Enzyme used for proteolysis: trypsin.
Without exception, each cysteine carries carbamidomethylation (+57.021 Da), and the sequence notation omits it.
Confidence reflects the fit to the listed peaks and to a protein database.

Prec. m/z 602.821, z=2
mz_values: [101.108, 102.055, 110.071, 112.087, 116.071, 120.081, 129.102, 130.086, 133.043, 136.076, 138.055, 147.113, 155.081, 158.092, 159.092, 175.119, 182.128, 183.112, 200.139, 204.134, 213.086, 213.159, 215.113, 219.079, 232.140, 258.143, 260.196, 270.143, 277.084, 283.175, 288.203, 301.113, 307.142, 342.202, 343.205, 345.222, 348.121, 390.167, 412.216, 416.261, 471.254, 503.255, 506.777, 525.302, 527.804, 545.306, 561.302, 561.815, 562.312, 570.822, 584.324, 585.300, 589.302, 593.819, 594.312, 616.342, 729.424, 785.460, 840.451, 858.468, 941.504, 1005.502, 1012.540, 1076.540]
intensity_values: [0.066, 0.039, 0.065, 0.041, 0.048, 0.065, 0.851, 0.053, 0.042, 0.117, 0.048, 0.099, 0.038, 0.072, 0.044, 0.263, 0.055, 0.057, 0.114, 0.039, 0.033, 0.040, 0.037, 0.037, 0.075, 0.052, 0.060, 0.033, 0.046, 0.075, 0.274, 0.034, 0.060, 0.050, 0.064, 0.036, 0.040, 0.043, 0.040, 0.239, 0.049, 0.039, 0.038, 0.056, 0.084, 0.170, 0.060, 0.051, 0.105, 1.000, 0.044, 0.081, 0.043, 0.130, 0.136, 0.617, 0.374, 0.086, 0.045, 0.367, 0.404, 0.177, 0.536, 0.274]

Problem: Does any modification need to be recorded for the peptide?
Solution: Yes. Modification(s): oxidation on M3.

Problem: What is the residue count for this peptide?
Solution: 11 residues.

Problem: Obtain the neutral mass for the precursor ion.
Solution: 1203.627 Da; that is (m/z − 1.00728) times 2.

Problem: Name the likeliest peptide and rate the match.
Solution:
1) KAM[Oxidation]EIAEALGR | firm, 99%

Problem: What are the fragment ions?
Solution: {"y1": 175.119, "y2": 232.140, "y3": 345.222, "y4": 416.261, "y5": 545.306, "y6": 616.342, "y7": 729.424, "y8": 858.468, "y9": 1005.502, "y9++": 503.255, "y10": 1076.540, "b2": 200.139, "b5": 589.302, "y1-NH3": 158.092, "y2-NH3": 215.113, "y8-H2O": 840.451, "y9-CH4SO": 941.504, "y9-CH4SO++": 471.254, "y10-CH4SO": 1012.540, "b2-H2O": 182.128, "b2-NH3": 183.112, "b3-CH4SO": 283.175, "b4-CH4SO": 412.216, "b5-CH4SO": 525.302, "a1": 101.108, "a5": 561.302, "precursor-CH4SO++": 570.822, "precursor-H2O++": 593.819, "precursor-NH3++": 594.312, "internal AM[Oxidation]E": 348.121, "internal M[Oxidation]EI": 390.167, "E immonium": 102.055, "R-NH3 immonium": 112.087}

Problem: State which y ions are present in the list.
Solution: y1, y2, y3, y4, y5, y6, y7, y8, y9 and y10.

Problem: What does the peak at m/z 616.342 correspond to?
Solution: m/z 616.342 is y6: the last 6 residues (AEALGR), charge 1+.